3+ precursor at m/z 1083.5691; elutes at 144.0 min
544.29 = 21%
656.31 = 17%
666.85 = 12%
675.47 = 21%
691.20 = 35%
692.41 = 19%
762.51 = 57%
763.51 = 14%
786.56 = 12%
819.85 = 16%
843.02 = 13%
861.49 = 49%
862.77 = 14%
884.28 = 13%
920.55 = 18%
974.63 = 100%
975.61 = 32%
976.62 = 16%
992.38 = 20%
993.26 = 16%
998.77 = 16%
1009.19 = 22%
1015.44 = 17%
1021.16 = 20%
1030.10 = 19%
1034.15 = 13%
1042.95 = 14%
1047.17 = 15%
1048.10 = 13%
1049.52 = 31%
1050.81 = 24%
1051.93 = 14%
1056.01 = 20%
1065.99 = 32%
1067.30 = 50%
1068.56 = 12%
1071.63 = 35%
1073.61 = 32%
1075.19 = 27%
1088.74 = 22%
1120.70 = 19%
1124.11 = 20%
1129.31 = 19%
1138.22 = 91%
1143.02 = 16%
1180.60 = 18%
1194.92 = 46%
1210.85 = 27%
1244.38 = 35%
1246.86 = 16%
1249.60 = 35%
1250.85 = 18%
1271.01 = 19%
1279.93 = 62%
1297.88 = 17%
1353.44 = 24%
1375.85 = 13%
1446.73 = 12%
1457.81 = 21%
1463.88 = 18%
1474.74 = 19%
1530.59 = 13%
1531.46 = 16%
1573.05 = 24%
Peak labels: 544.29 -> y5; 691.20 -> y6 +F; 762.51 -> y7 +A; 861.49 -> y8 +V; 974.63 -> y9 +I; 1073.61 -> y10 +V; 1457.81 -> y13 +C[Carbamidomethyl]SH; 786.56 -> y14^2+ +N; 843.02 -> y15^2+ +L; 656.31 -> b4; 920.55 -> b6 +YT; 1049.52 -> b7 +E; 1120.70 -> b8 +A; 1249.60 -> b9 +E; 1463.88 -> b11 +TL; 1088.74 -> b17^2+; 1138.22 -> b18^2+ +V; 1194.92 -> b19^2+ +I; 1244.38 -> b20^2+ +V; 1279.93 -> b21^2+ +A; 1446.73 -> b11-NH3 or y26^2+; 763.51 -> y7 iso1; 975.61 -> y9 iso1
Assignment: [TMT6plex]-QQGLYTEAETLTLNC[Carbamidomethyl]SHVIVAFGAQLR (prob. 0.99)
Molecular formula: C140[13C]4H231N38[15N]O44S
Calculated mass: 3247.6862 Da
Precursor error: -0.2 ppm
Matched intensity: 50%
Backbone bonds with an ion: 15 of 26
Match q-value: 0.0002
Protein's organism: Paratrimastix pyriformis
Observed mass: 3247.685 Da
Order not shown by the fragments: Q1-L4, Y5-T6, T10-L11, C15-H17, G23-R27

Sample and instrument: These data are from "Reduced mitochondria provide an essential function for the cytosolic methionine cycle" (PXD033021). The sample material stems from Paratrimastix pyriformis. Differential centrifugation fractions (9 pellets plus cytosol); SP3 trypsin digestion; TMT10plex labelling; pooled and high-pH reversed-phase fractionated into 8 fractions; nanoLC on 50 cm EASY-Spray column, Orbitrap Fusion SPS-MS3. Sample conditions: material: cells; tmt channels: differential centrifugation subcellular fractions (LOPIT). enzyme=trypsin. How were the spectra acquired? On Orbitrap Fusion, using CID. Fragment masses are of low resolution, good to about 0.5 m/z.